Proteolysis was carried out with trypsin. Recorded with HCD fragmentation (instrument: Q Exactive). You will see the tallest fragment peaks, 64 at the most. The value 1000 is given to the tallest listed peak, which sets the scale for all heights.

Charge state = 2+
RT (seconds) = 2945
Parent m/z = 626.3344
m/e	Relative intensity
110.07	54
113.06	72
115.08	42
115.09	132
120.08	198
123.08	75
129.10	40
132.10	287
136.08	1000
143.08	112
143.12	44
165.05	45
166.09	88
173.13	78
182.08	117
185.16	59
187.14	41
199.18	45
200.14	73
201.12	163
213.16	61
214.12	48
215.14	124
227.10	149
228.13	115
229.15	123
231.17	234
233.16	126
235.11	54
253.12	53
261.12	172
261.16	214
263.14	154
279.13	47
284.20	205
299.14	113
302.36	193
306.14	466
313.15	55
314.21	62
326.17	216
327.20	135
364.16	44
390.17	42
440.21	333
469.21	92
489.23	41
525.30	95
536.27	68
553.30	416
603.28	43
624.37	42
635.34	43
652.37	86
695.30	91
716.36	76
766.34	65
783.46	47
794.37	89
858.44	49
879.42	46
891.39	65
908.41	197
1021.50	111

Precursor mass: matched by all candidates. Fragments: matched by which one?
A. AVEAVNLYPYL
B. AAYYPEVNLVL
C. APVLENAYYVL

B

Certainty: 99%
Peak annotations: 115.09 [a2], 132.10 [y1], 136.08 [imm(Y)], 143.08 [b2], 213.16 [y2-H2O], 231.17 [y2], 306.14 [b3], 326.17 [internal PEV], 327.20 [internal VNL], 390.17 [internal YPE], 440.21 [internal PEVN], 469.21 [b4], 489.23 [internal YPEV], 553.30 [internal PEVNL], 652.37 [internal PEVNLV], 695.30 [b6], 783.46 [y7], 794.37 [b7], 891.39 [b8-NH3], 908.41 [b8], 1021.50 [b9]